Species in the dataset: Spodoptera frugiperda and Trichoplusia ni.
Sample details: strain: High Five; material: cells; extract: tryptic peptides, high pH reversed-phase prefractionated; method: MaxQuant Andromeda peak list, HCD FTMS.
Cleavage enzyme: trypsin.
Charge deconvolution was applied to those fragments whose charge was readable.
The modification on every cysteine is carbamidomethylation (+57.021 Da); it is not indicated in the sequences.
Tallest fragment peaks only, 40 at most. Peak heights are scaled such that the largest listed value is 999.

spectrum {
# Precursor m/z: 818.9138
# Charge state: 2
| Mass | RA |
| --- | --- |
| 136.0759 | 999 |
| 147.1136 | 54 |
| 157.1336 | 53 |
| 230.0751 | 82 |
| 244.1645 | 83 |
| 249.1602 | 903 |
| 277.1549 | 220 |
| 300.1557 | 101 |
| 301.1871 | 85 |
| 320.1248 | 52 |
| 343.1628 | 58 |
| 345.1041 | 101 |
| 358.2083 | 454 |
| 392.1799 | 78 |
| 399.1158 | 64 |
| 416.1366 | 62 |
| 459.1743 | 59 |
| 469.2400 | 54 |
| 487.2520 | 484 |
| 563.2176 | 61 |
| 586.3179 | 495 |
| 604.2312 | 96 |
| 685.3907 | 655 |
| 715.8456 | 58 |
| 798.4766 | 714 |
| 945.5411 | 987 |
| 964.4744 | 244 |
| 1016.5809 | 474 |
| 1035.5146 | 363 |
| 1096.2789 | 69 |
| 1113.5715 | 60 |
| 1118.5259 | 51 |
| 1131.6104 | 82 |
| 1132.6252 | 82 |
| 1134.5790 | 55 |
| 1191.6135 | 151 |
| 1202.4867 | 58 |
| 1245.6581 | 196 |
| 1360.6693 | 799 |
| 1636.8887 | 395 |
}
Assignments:
| m/z | ion |
|---|---|
| 147.1136 | y(1) +K |
| 244.1645 | y(2) +P |
| 301.1871 | y(3) +G |
| 358.2083 | y(4) +G |
| 487.2520 | y(5) +E |
| 586.3179 | y(6) +V |
| 685.3907 | y(7) +V |
| 798.4766 | y(8) +I |
| 945.5411 | y(9) +F |
| 1016.5809 | y(10) +A |
| 1131.6104 | y(11) +D |
| 1245.6581 | y(12) +N |
| 1360.6693 | y(13) +D |
| 277.1549 | b(2) +YL |
| 392.1799 | b(3) +D |
| 469.2400 | y(5)-H2O |
| 604.2312 | b(5)-NH3 |
| 249.1602 | a(2) |
| 230.0751 | internal-DN |
| 343.1628 | internal-LDN |
| 345.1041 | internal-DND |
| 136.0759 | imm. Y |
Suggested sequence: YLDNDAFIVVEGGPK, probability 0.99
Mods: none
Calculated monoisotopic mass: 1635.8144 Da
Explained intensity: 80%
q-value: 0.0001
Protein: Aldehyde dehydrogenase, dimeric NADP-preferring isoform X1 (LOC113503383, A0A7E5WL91)